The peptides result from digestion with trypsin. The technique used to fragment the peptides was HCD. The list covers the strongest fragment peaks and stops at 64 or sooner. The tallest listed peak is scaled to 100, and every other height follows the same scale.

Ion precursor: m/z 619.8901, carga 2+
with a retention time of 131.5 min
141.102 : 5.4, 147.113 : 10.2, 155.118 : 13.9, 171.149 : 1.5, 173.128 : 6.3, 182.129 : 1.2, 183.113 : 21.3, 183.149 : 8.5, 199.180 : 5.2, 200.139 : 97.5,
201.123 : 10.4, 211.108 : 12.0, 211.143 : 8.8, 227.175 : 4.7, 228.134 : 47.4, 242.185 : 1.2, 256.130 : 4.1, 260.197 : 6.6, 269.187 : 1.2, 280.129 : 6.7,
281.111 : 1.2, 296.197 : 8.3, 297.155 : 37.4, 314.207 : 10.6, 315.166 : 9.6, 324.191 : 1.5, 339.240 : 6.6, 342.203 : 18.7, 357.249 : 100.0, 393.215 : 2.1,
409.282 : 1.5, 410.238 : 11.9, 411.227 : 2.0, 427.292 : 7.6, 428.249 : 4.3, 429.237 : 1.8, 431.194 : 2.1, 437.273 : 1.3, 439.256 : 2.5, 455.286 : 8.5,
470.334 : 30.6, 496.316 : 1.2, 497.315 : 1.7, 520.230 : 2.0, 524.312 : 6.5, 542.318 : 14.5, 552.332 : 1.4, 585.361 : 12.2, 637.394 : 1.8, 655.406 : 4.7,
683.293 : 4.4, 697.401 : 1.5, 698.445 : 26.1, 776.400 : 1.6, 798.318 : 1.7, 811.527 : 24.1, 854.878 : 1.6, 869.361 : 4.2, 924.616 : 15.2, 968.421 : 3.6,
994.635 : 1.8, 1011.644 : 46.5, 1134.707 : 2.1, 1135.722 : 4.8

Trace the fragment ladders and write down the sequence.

Precursor at m/z 619.8901 and 2+, hence neutral mass 1237.766 Da.

From the C-terminus, the y series, with water plus one proton (19.018) as its origin:
y1 147.113: +128.095 = K
y2 260.197: +113.084 = L/I
y3 357.249: +97.052 = P
y4 470.334: +113.085 = L/I
y5 585.361: +115.027 = D
y6 698.445: +113.084 = L/I
y7 811.527: +113.082 = L/I
y8 924.616: +113.089 = L/I
y9 1011.644: +87.028 = S
Remaining mass between the last y ion and MH+: 227.13 = tentatively A + R, or L/I + N, or Q + V, order unknown

b fragments, read from the N-terminus, starting with one proton (1.007):
b2 228.134: +227.127 = tentatively A + R, or L/I + N, or Q + V, order unknown
b3 315.166: +87.032 = S
b4 428.249: +113.083 = L/I

Combined: [gap 227.127]SLLLDLPLK. These steps give only the mass of each gap. Any L could be I.

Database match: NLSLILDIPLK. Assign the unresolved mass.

The gap of 227.127 is NL, calculated 227.127.
Its calculated mass is 1237.765 Da, and the precursor gives 1237.766.

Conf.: almost certain, 99%
Marked peaks: y_1 (147.113), y_2 (260.197), y_3 (357.249), y_4 (470.334), y_5 (585.361), y_6 (698.445), y_7 (811.527), y_8 (924.616), y_9 (1011.644), b_2 (228.134), b_3 (315.166), b_4 (428.249), y_2-H2O (242.185), y_3-H2O (339.240), y_9-H2O^2 (497.315), b_2-NH3 (211.108), b_3-H2O (297.155), b_4-H2O (410.238), b_4-NH3 (411.227), b_5-NH3 (524.312), b_6-NH3 (637.394), a_2 (200.139), int. LS-CO (173.128), int. LS-H2O (183.113), int. IP-CO (183.149), int. LI-CO (199.180), int. LS (201.123), int. IP (211.143), int. LI (227.175), int. LSL-H2O (296.197), int. LSL (314.207), int. ILD (342.203), int. LSLI (427.292), int. LDIP (439.256), int. LILD (455.286)
Probable second peptide in the scan: VVFPDAFIVADYAC[+57.0215]NR [z=3] - y_4 (520.230), y_5 (683.293), b_7 (776.400), y_6 (798.318), y_7 (869.361), y_8 (968.421)